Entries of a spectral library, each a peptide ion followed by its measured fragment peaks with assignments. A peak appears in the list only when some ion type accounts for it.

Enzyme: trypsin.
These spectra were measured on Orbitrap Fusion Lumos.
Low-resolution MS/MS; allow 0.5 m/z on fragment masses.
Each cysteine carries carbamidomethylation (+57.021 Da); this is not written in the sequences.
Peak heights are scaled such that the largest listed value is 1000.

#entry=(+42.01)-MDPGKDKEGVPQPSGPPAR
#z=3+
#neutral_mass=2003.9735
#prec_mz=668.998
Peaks
> 104.05 30 "immonium M"
> 146.09 70 "a1"
> 289.14 26 "b2"
> 341.29 103 "y7^2+"
> 453.79 67 "y9^2+"
> 497.19 57 "y5"
> 584.31 122 "y6"
> 681.29 1000 "y7"
> 682.26 116 "y7 13C"
> 783.38 53 "b15^2+"
> 809.31 85 "y8"
> 906.41 213 "y9"
> 907.46 33 "y9 13C"
Confidence: 99%

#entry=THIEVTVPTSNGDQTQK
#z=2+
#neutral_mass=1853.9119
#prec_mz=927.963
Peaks
> 110.07 97 "immonium H"
> 129.13 32 "y1-H2O"
> 147.08 29 "y1"
> 211.22 87 "a2"
> 239.17 1000 "b2"
> 258.22 108 "y2-NH3"
> 334.23 72 "b3-H2O"
> 352.18 501 "b3"
> 376.15 51 "y3"
> 453.36 73 "a4"
> 481.29 372 "b4"
> 487.24 90 "y4-NH3"
> 552.22 93 "a5"
> 580.20 191 "b5"
> 619.33 33 "y5"
> 663.23 481 "b6-H2O"
> 676.38 70 "y6"
> 681.20 158 "b6"
> 762.29 177 "b7-H2O"
> 780.39 134 "b7"
> 877.46 101 "y8 or b8"
Confidence: 99%

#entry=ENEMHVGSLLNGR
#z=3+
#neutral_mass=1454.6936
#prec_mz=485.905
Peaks
> 102.08 162 "a1"
> 110.10 327 "immonium H"
> 158.08 81 "y1-NH3"
> 175.09 208 "y1"
> 226.06 149 "b2-H2O"
> 232.10 137 "y2"
> 244.14 82 "b2"
> 346.23 986 "y3"
> 459.25 1000 "y4"
> 476.85 102 "y9^2+"
> 572.39 136 "y5"
> 623.21 241 "b5-H2O"
> 659.36 138 "y6"
> 663.68 86 "y12^2+"
> 698.34 57 "y7-H2O"
> 716.46 539 "y7"
> 722.28 148 "b6-H2O"
> 779.27 142 "b7-H2O"
> 815.42 336 "y8"
> 866.30 208 "b8-H2O"
Confidence: 99%

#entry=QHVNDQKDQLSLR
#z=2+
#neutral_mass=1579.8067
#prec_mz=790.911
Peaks
> 175.07 214 "y1"
> 249.13 813 "b2-NH3"
> 288.12 171 "y2"
> 348.18 66 "b3-NH3"
> 365.14 470 "b3"
> 375.17 113 "y3"
> 462.06 64 "b4-NH3"
> 616.41 868 "y5"
> 658.29 463 "y11^2+"
> 726.65 466 "y12^2+"
> 731.33 408 "y6"
> 782.00 1000 "parent-H2O^2+"
> 842.40 64 "y7-NH3"
> 947.29 168 "b8-H2O"
> 987.50 163 "y8"
> 1216.57 212 "y10"
Confidence: 99%